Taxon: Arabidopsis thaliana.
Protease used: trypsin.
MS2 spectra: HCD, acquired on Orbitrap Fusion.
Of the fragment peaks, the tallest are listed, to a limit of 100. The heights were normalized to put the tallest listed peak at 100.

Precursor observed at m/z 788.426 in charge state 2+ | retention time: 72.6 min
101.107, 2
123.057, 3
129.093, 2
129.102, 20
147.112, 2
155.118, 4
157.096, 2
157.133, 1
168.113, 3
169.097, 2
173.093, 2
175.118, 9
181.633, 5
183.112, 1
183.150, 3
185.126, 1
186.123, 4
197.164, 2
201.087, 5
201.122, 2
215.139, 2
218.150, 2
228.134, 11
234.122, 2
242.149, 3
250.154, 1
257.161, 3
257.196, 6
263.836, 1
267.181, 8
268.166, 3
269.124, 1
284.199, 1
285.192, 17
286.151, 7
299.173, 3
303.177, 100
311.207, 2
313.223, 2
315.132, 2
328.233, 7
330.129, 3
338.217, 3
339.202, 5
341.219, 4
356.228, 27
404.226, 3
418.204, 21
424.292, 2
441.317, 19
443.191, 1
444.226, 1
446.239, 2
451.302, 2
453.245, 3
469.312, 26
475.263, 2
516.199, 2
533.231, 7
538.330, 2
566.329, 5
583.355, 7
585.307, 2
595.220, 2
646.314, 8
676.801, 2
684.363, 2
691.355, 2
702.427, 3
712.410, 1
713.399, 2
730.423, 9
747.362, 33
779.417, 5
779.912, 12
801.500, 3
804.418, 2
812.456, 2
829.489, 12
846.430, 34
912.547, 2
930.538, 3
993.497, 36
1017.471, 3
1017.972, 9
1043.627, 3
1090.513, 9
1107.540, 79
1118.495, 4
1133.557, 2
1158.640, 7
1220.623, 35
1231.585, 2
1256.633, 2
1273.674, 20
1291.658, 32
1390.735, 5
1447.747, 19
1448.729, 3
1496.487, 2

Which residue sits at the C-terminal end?
Arginine (R).

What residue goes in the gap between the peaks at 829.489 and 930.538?
The difference is 101.049, which corresponds to threonine (T), residue mass 101.048.

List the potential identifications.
{"KGVAINFVTLDDQR": "confident, 99%"}

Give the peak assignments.
175.118 [y1], 303.177 [y2], 418.204 [y3], 533.231 [y4], 646.314 [y5], 747.362 [y6], 846.430 [y7], 993.497 [y8], 1107.540 [y9], 1220.623 [y10], 1291.658 [y11], 1390.735 [y12], 1447.747 [y13], 186.123 [b2], 285.192 [b3], 356.228 [b4], 469.312 [b5], 583.355 [b6], 730.423 [b7], 829.489 [b8], 930.538 [b9], 1043.627 [b10], 1158.640 [b11], 1273.674 [b12], 286.151 [y2-17], 516.199 [y4-17], 1090.513 [y9-17], 168.113 [b2-18], 169.097 [b2-17], 267.181 [b3-18], 268.166 [b3-17], 338.217 [b4-18], 339.202 [b4-17], 451.302 [b5-18], 566.329 [b6-17], 712.410 [b7-18], 713.399 [b7-17], 101.107 [a1], 257.196 [a3], 328.233 [a4], 441.317 [a5], 702.427 [a7], 801.500 [a8], 779.417 [prec-18^2], 779.912 [prec-17^2], 129.102 [internal-GV-28], 157.096 [internal-GV], 157.133 [internal-AI-28], 183.112 [internal-VT-18], 185.126 [internal-AI], 201.122 [internal-VT], 215.139 [internal-TL], 228.134 [internal-IN], 284.199 [internal-VAI], 299.173 [internal-AIN], 341.219 [internal-GVAI], 446.239 [internal-AINF]

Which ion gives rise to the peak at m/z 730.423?
The identity of the m/z 730.423 peak is b7: the first 7 residues (KGVAINF), charge 1+.

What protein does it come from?
Eukaryotic initiation factor 4A-2 (TIF4A-2, P41377), residues 375 to 388 (shared; other genes: 2).

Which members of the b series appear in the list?
b2, b3, b4, b5, b6, b7, b8, b9, b10, b11 and b12.

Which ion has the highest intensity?
That's y2 at m/z 303.177, in other words the last 2 residues (QR), charge 1+.